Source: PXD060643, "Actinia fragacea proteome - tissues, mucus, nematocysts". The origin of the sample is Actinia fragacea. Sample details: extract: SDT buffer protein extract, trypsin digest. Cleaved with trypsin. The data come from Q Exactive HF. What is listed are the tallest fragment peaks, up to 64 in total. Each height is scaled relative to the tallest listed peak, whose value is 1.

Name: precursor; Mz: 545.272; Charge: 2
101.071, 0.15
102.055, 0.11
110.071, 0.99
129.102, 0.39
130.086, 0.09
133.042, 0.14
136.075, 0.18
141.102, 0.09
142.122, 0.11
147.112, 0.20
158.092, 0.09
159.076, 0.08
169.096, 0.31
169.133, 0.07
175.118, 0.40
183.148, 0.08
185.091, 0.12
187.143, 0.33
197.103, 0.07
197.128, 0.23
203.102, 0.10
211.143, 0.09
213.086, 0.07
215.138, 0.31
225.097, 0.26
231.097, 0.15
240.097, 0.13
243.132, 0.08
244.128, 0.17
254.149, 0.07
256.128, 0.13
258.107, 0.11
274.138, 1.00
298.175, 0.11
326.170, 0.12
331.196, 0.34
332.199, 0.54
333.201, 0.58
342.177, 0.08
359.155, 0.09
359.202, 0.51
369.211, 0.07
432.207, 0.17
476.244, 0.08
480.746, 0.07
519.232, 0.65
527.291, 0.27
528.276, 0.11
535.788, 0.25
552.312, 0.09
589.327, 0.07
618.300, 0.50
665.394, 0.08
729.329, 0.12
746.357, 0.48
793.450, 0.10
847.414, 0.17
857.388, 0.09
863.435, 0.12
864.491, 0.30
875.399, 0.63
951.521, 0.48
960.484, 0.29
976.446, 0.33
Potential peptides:
1) LTEQVC(cam)PSR, probability 0.99
Modified residues: carbamidomethylation on C6; Formula: C44H76N14O16S; Calculated mass: 1088.5284 Da; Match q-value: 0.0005; Precursor neutral mass: 1088.529 Da
Interpreted peaks: 175.12 y1 | 359.20 y3 | 519.23 y4 | 618.30 y5 | 746.36 y6 | 875.40 y7 | 976.45 y8 | 215.14 b2 | 158.09 y1-NH3 | 342.18 y3-NH3 | 729.33 y6-NH3 | 857.39 y7-H2O | 197.13 b2-H2O | 326.17 b3-H2O | 187.14 a2 | 359.16 int(TEQ) | 101.07 immonium Q | 102.06 immonium E | 133.04 immonium C(cam)